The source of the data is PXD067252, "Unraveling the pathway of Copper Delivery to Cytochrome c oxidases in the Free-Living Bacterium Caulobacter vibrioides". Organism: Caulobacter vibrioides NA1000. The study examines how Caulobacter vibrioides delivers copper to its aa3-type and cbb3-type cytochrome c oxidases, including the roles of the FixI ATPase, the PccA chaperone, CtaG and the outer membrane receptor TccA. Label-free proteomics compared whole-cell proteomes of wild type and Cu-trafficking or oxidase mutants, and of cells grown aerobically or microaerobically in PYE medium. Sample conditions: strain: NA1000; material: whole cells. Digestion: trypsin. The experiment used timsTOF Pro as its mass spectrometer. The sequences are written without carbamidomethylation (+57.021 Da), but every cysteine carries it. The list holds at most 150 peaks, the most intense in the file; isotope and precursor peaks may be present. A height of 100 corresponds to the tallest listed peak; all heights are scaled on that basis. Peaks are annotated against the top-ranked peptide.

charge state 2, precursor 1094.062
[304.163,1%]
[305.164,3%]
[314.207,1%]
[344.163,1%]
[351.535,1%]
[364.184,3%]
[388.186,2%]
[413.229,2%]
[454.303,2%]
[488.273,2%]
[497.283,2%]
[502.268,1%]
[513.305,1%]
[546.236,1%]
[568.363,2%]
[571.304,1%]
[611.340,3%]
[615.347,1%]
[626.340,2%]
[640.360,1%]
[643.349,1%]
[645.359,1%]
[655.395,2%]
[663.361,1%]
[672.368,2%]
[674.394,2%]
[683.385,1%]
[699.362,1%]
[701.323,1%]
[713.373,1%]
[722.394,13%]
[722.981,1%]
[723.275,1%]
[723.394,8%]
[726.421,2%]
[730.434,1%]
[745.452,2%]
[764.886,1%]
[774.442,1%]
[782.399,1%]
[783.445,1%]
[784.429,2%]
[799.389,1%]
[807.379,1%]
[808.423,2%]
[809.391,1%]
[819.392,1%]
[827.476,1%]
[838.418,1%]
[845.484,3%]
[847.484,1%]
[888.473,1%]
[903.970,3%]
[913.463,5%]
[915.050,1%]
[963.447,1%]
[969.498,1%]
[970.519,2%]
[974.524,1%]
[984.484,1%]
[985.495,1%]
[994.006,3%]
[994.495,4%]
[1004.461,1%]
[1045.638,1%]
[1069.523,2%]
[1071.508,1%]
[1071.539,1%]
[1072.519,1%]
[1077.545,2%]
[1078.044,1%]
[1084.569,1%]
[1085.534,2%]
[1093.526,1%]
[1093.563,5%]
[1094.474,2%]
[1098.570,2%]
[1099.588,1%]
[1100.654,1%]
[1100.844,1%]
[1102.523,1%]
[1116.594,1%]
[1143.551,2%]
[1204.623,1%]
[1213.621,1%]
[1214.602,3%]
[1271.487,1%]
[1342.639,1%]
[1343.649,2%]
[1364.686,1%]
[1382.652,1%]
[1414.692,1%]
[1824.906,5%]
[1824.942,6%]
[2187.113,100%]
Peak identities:
304.163 → y2 +ER
488.273 → y4 +LA
722.394 → y6 +PH
984.484 → y8 +FD
1071.508 → y9 +S
1342.639 → y12 +EAA
994.006 → y18^2+
364.184 → b3 +TVY
774.442 → b7
845.484 → b8 +A
974.524 → b9 +E
1116.594 → b11 +AA
819.392 → y7-H2O
903.970 → y17-NH3^2+
643.349 → b6-H2O
827.476 → b8-H2O
1098.570 → b11-H2O
1085.534 → precursor-NH3^2+
2187.113 → precursor
723.394 → y6 isotope
985.495 → y8 isotope
1072.519 → y9 isotope
Possible peptides:
1. TVYPISLAEAASFDPHLAER [strong]
Mods: none | Formula: C99H151N25O31 | Matched intensity: 58% | Cleavages seen: 10 of 19 | Source protein: beta-glucosidase (CCNA_01162, A0A0H3C5R6) | Measured neutral mass: 2186.109 Da | Stretches of unproven order: T1-V2, P4-L7, F13-D14, P15-H16, L17-A18, E19-R20